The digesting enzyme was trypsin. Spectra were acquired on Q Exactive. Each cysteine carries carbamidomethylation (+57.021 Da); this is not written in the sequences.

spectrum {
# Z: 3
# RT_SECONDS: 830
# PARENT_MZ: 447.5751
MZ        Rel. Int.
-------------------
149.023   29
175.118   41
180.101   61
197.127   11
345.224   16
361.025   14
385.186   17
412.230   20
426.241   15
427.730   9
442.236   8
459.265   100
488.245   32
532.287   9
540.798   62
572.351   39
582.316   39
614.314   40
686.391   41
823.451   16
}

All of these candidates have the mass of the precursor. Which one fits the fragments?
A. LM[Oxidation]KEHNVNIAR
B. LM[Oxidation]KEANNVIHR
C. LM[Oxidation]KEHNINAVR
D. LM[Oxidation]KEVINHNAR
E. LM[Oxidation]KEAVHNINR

C - LM[Oxidation]KEHNINAVR.

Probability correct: 0.99
Marked peaks:
m/z 175.118: y1
m/z 345.224: y3
m/z 459.265: y4
m/z 572.351: y5
m/z 686.391: y6
m/z 823.451: y7
m/z 412.230: y7++
m/z 540.798: y9++
m/z 614.314: y10++
m/z 385.186: b6++
m/z 442.236: y4-NH3
m/z 532.287: y9-NH3++
m/z 582.316: y10-CH4SO++
m/z 197.127: b2-CH4SO
m/z 426.241: parent-CH4SO+++